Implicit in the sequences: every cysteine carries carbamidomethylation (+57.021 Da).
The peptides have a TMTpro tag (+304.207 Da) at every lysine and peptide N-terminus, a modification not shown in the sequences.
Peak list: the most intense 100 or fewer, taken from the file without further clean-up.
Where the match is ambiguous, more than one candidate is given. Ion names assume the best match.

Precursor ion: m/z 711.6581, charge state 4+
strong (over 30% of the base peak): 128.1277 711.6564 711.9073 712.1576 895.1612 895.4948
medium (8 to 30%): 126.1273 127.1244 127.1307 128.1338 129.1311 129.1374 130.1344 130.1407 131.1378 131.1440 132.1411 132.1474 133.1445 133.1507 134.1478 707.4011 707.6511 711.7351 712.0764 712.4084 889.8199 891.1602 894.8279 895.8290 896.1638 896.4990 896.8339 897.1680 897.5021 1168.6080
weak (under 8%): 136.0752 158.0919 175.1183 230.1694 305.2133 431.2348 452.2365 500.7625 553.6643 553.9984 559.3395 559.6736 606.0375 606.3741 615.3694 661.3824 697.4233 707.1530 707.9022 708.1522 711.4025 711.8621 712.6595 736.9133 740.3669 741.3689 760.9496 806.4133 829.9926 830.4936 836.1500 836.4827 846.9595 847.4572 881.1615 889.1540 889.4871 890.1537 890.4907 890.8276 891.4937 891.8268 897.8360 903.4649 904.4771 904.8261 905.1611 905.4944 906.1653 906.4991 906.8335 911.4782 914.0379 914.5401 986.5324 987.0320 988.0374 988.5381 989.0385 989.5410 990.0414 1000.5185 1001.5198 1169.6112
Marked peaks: {"175.1183": "y1", "806.4133": "y8", "903.4649": "y9", "452.2365": "y9 2+", "1000.5185": "y10", "500.7625": "y10 2+", "1168.6080": "y12", "846.9595": "y17 2+", "911.4782": "y18 2+", "559.3395": "b9 3+", "615.3694": "b11 3+", "836.1500": "b19 3+", "158.0919": "y1-NH3", "829.9926": "b9-NH3 2+", "914.0379": "b11-NH3 2+", "707.1530": "parent-H2O 4+", "707.4011": "parent-NH3 4+", "711.6564": "parent 4+", "136.0752": "imm Y", "305.2133": "cleaved tag", "126.1273": "reporter ion", "127.1244": "reporter ion", "127.1307": "reporter ion", "128.1277": "reporter ion", "128.1338": "reporter ion", "129.1311": "reporter ion", "129.1374": "reporter ion", "130.1344": "reporter ion", "130.1407": "reporter ion", "131.1378": "reporter ion", "131.1440": "reporter ion", "132.1411": "reporter ion", "132.1474": "reporter ion", "133.1445": "reporter ion", "133.1507": "reporter ion", "134.1478": "reporter ion", "559.6736": "b9 3+ iso1", "707.6511": "parent-NH3 4+ iso1", "707.9022": "parent-NH3 4+ iso2", "708.1522": "parent-NH3 4+ iso3", "711.9073": "parent 4+ iso1", "712.1576": "parent 4+ iso2", "712.4084": "parent 4+ iso3", "830.4936": "b9-NH3 2+ iso1", "836.4827": "b19 3+ iso1", "847.4572": "y17 2+ iso1", "914.5401": "b11-NH3 2+ iso1", "1001.5198": "y10 iso1", "1169.6112": "y12 iso1"}
What it could be: {"KREEAPSLRPAPPPISGGGYR": 0.99}
Elemental formula: C114[13C]14H209N33[15N]4O35
Calculated mass: 2842.6063 Da
Mass error: -1.1 ppm
Cleavages seen: 8 of 20
Neutral mass: 2842.603 Da

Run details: The specimen is from Homo sapiens. The digest was prepared with trypsin. Spectra were acquired by HCD fragmentation; the instrument was Orbitrap Exploris 480.